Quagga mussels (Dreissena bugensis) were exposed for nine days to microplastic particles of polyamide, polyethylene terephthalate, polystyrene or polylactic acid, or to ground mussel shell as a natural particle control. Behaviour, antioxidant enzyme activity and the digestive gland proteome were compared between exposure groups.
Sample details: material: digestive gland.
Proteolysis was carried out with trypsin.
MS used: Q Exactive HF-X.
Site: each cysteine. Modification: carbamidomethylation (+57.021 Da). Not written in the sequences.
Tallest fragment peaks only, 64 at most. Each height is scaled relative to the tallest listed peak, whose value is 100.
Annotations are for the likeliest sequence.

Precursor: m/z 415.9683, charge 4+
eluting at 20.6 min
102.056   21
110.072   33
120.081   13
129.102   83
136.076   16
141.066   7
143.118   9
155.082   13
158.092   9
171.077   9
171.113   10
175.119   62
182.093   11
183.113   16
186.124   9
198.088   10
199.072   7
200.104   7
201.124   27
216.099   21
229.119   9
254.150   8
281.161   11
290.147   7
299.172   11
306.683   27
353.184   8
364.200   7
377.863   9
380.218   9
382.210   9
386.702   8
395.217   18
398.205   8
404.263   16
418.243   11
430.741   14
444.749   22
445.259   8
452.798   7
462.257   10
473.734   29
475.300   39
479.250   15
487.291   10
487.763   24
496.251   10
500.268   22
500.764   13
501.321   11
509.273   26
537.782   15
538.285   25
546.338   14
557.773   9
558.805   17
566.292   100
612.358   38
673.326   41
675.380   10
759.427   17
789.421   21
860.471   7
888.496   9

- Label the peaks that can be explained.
  102.06 (imm(E)); 143.12 (a2+); 158.09 (y1-NH3+); 171.11 (b2+); 175.12 (y1+); 198.09 (int GGT-H2O); 216.10 (int GGT); 290.15 (y2+); 386.70 (y6-NH3++); 395.22 (y6++); 398.21 (b5-H2O+); 418.24 (y3+); 444.75 (y7++); 496.25 (b14+++); 500.27 (y8-H2O++); 500.76 (y8-NH3++); 509.27 (y8++); 546.34 (y4+); 558.81 (y9++); 675.38 (y5+); 789.42 (y6+); 888.50 (y7+)

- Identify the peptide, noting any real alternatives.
  1. IGGTSEVEVNEKKDR	confident
Likely also present: QAVTNATNTFHATKR (4+, m/z 415.72): 200.10 (b2+); 299.17 (b3+); 404.26 (y3+); 475.30 (y4+); 612.36 (y5+); 759.43 (y6+); 860.47 (y7+)